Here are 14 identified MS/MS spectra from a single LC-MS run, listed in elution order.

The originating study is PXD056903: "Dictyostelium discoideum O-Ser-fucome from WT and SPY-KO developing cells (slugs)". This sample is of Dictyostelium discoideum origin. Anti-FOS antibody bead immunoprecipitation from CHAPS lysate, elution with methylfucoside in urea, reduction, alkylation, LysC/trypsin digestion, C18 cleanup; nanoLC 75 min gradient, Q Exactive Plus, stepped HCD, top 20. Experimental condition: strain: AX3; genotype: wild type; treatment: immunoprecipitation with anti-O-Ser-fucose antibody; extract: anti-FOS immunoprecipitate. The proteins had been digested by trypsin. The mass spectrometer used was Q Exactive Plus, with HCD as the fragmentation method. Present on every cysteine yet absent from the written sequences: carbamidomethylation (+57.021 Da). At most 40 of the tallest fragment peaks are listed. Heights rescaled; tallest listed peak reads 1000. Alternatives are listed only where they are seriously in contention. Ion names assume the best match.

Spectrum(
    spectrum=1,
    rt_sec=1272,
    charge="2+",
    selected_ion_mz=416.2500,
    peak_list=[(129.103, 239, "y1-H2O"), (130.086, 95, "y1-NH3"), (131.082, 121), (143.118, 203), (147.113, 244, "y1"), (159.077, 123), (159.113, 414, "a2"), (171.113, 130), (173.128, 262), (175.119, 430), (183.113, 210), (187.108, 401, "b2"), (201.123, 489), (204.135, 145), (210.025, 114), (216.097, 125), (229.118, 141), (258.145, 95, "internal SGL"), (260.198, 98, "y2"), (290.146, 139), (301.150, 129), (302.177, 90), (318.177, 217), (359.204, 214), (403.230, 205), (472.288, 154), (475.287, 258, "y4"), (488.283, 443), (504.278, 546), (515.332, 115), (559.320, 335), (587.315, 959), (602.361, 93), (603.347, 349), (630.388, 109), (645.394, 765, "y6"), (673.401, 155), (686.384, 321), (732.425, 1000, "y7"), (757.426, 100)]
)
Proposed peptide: VSGLSQIK
Probability: 99%
Modifications: none; Taxon: Dictyostelium discoideum
Probable co-eluting peptide: RTTIDVAAVNGK (3+, m/z 415.57): 204.14: y2, 318.18: y3, 359.20: b3, 472.29: b4, 488.28: y5, 559.32: y6, 587.32: b5, 686.38: b6

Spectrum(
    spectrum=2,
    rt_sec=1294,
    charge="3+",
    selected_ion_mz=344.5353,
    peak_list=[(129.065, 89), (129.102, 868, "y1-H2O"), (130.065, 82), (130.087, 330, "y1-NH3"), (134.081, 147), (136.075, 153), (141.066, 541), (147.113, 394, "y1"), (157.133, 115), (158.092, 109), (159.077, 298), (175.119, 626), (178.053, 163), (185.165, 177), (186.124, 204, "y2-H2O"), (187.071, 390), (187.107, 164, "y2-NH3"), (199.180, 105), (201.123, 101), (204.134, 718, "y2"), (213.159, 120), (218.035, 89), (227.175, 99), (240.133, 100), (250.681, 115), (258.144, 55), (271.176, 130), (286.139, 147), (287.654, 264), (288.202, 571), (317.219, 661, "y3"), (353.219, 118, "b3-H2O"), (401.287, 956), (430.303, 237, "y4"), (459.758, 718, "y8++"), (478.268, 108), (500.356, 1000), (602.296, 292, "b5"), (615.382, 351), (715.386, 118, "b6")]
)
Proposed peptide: IKECALLGK
Probability: 99%
Modifications: only the fixed ones; Taxon: Dictyostelium discoideum

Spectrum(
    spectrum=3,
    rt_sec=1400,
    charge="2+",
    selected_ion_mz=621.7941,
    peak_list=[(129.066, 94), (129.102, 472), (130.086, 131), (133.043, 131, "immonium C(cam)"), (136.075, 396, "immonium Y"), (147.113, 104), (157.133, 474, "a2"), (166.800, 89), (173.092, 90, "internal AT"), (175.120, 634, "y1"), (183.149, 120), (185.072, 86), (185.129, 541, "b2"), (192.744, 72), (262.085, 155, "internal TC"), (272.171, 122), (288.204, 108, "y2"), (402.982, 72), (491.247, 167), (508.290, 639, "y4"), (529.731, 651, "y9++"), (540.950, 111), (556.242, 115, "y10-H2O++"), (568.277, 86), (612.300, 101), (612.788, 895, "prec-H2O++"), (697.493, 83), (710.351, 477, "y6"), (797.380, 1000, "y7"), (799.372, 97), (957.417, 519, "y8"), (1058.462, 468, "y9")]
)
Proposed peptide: LATCSSDGYIR
Probability: 99%
Modifications: only the fixed ones; Taxon: Dictyostelium discoideum

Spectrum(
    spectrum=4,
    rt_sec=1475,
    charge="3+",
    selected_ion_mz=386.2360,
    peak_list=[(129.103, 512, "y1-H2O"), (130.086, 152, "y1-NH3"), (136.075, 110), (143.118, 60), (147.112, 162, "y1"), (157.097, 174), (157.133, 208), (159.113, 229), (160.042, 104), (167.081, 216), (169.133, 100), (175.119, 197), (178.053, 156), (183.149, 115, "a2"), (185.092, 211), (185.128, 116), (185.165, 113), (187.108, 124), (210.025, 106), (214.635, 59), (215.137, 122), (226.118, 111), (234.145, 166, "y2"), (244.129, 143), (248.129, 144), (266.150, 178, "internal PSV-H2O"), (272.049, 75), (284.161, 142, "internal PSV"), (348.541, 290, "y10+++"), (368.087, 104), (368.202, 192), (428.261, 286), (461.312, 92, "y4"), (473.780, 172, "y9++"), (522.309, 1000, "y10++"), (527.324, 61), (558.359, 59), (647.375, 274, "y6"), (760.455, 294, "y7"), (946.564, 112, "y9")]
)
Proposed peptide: IPSVIADKVSK
Probability: 99%
Modifications: none; Taxon: Dictyostelium discoideum

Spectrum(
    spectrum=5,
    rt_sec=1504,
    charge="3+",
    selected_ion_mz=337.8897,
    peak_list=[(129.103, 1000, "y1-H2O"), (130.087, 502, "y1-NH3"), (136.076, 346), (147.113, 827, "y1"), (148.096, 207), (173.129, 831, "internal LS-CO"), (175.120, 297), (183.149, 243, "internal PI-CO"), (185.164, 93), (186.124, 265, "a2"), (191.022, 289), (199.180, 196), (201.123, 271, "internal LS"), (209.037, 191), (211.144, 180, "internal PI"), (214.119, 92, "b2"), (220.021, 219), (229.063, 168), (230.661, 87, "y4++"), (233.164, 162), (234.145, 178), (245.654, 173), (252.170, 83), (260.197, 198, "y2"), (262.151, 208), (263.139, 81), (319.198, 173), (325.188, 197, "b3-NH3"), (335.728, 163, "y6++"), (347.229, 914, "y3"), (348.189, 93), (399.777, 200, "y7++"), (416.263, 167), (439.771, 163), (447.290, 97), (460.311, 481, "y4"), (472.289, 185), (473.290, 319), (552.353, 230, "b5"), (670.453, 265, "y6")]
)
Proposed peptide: NVKPILSIK
Probability: 99%
Modifications: none; Taxon: Dictyostelium discoideum

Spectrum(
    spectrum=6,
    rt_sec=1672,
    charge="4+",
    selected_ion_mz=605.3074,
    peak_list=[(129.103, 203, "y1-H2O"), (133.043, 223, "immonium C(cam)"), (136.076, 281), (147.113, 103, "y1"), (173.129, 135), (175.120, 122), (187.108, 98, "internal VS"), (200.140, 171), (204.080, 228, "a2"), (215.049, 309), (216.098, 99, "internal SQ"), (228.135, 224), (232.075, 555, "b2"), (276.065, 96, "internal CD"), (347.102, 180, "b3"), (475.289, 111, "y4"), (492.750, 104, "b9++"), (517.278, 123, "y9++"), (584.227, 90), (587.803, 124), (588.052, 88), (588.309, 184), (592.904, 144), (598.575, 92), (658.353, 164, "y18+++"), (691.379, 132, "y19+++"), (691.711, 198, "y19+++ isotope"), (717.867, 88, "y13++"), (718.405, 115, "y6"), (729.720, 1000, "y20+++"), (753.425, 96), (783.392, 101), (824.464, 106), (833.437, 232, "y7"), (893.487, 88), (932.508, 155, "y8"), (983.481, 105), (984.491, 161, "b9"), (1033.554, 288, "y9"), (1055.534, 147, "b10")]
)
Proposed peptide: ACDVSRPVVACAVTVDDKSQLK
Probability: 99%
Modifications: only the fixed ones; Taxon: Dictyostelium discoideum

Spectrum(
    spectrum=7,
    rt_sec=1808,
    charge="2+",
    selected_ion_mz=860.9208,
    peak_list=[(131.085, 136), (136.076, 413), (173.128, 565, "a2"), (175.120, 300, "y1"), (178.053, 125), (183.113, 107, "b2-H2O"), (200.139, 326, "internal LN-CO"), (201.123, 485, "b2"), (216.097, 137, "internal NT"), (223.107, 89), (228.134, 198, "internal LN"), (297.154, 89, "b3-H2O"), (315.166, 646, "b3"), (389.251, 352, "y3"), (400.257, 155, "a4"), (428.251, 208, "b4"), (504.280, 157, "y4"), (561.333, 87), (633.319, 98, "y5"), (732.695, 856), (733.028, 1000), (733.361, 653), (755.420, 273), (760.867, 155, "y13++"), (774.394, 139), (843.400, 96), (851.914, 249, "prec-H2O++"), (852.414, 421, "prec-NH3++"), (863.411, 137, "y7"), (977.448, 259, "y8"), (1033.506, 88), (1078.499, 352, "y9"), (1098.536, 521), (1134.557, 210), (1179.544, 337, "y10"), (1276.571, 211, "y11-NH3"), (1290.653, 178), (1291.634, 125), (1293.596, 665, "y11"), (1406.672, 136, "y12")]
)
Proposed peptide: SLNINTTNETEDTLR
Probability: 99%
Modifications: none; Taxon: Dictyostelium discoideum

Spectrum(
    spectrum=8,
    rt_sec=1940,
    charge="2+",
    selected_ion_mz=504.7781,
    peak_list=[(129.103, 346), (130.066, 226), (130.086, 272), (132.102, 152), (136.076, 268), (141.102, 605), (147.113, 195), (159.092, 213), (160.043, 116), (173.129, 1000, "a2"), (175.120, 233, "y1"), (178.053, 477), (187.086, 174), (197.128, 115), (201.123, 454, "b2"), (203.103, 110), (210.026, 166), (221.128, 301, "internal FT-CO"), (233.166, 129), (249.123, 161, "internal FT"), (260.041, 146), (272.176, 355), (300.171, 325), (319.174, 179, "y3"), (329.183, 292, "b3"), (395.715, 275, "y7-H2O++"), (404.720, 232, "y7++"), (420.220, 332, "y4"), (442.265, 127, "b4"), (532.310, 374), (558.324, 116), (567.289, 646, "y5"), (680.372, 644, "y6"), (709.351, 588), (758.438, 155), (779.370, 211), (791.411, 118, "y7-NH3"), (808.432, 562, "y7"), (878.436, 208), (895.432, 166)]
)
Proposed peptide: SLQLFTGSR
Probability: 99%
Modifications: none; Taxon: Dictyostelium discoideum

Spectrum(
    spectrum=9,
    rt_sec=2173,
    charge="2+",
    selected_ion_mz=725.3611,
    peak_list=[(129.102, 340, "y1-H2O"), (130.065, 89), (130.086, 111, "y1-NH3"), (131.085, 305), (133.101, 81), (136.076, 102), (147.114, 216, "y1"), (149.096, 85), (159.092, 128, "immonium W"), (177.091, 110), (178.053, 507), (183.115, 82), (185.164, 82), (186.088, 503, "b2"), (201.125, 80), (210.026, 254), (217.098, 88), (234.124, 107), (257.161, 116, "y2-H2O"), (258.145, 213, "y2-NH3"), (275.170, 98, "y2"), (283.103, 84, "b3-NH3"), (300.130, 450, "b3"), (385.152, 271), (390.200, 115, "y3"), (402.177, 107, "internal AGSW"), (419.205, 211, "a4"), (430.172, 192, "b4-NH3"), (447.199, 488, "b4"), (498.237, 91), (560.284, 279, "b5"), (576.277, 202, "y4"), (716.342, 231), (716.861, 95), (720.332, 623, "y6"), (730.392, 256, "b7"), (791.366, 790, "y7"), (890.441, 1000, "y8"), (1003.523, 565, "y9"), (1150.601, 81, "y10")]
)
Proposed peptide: ANNFIVAGSWDQK
Probability: 99%
Modifications: none; Taxon: Dictyostelium discoideum

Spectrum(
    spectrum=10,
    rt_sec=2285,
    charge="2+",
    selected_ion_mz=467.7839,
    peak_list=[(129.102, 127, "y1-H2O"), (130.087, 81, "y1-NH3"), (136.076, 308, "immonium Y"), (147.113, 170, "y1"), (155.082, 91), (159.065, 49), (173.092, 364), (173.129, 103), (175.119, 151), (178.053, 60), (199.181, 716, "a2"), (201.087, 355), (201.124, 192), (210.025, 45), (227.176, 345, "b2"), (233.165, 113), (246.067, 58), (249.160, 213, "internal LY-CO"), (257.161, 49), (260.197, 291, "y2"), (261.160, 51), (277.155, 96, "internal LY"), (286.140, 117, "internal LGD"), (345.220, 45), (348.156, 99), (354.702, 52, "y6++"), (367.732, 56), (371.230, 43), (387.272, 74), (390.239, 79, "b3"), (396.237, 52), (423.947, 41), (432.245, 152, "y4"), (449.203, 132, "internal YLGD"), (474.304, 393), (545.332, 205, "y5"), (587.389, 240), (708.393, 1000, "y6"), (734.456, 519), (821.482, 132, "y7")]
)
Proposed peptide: LLYLGDIK
Probability: 99%
Modifications: none

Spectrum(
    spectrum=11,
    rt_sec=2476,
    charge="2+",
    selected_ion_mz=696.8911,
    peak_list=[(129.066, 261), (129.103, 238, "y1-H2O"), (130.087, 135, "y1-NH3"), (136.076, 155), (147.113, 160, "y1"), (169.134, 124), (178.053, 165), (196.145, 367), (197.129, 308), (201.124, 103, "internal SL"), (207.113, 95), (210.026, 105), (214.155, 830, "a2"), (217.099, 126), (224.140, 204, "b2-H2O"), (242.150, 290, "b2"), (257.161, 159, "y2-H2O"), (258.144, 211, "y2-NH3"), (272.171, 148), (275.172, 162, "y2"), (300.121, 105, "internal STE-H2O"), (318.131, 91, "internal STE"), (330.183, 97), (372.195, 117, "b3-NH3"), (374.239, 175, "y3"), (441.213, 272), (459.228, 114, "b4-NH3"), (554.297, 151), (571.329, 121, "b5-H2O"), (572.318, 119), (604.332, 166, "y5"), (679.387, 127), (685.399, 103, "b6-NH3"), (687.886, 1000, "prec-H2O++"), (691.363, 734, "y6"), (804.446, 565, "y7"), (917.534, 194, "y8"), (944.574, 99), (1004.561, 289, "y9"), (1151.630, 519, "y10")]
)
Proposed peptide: QIFSLISTEVQK
Probability: 99%
Modifications: none; Taxon: Dictyostelium discoideum

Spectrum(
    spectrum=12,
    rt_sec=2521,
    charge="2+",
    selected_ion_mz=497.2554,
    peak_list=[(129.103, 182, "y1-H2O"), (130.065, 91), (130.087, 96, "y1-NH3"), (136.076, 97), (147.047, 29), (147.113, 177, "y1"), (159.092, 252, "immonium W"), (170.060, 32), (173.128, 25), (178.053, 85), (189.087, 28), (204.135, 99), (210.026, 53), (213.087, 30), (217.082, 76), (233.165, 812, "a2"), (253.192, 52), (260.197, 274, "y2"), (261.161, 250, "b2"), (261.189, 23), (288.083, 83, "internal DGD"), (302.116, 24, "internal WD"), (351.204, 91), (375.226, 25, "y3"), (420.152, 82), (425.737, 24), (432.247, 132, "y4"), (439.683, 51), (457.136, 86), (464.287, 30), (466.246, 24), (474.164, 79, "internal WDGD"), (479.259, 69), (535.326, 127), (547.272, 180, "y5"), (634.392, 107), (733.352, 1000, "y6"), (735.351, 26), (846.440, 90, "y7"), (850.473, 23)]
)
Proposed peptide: FLWDGDLK
Probability: 99%
Modifications: none; Taxon: Dictyostelium discoideum

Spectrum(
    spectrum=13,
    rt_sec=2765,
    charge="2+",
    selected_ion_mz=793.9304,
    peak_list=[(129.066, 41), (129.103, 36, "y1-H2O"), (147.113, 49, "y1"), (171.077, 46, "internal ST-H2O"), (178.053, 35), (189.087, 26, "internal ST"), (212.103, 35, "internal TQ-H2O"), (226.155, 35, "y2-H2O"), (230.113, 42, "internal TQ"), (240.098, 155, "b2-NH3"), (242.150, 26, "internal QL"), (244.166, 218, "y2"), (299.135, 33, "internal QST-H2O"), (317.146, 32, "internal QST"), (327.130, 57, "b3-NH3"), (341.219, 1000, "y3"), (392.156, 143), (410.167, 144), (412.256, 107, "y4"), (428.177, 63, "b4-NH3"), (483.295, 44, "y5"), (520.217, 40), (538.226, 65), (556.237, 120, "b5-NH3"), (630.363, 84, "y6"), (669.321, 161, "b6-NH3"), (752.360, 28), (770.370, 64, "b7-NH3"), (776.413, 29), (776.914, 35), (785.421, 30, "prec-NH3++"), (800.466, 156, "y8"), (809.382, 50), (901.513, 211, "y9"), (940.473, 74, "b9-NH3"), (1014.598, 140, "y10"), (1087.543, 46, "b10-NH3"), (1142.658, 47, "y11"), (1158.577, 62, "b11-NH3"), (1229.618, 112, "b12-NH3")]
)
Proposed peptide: QQSTQLTGLFAAPPK
Probability: 99%
Modifications: none; Taxon: Dictyostelium discoideum

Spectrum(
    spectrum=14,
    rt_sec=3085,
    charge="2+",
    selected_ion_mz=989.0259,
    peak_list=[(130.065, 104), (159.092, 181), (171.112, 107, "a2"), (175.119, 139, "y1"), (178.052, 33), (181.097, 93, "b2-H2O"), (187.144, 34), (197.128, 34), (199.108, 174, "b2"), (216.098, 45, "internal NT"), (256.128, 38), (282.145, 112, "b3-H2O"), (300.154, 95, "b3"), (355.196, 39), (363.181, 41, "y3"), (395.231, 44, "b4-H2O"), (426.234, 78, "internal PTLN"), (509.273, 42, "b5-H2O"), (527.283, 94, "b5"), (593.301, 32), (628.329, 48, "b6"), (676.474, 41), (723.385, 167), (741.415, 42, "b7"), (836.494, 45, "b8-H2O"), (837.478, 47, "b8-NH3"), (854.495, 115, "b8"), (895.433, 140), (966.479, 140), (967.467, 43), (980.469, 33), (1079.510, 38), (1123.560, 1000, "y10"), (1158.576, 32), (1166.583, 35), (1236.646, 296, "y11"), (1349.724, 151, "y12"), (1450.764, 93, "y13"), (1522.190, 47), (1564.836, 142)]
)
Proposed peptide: TPTLNTLLPFTTTNVMGR
Probability: 99%
Modifications: none; Taxon: Dictyostelium discoideum